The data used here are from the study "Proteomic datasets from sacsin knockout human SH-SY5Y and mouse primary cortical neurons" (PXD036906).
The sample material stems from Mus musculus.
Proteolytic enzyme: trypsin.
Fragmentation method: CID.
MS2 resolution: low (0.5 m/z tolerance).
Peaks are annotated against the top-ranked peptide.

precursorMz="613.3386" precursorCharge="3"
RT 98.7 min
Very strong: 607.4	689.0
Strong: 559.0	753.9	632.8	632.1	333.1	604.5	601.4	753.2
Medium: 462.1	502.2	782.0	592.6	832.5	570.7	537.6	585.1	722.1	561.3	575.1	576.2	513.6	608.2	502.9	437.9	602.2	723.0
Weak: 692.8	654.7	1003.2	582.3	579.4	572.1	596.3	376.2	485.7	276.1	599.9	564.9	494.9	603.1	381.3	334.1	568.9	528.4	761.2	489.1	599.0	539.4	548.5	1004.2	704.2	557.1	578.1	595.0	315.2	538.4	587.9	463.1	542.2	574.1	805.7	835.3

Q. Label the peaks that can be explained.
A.
276.1 y2
333.1 y3
462.1 y4
463.1 y4 iso1
502.2 b6++
539.4 y9++
557.1 y5-H2O
559.0 b7++
575.1 y5
596.3 b3-H2O
607.4 precursor-H2O+++
632.8 b8++
689.0 b9++
704.2 y6-H2O
722.1 y6
723.0 y6 iso1
753.9 b10++
761.2 b4
782.0 b11++
832.5 b12++
835.3 y7

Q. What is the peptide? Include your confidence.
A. [+229.1629]-QQQFLEIFLEGTR
Reliability: confident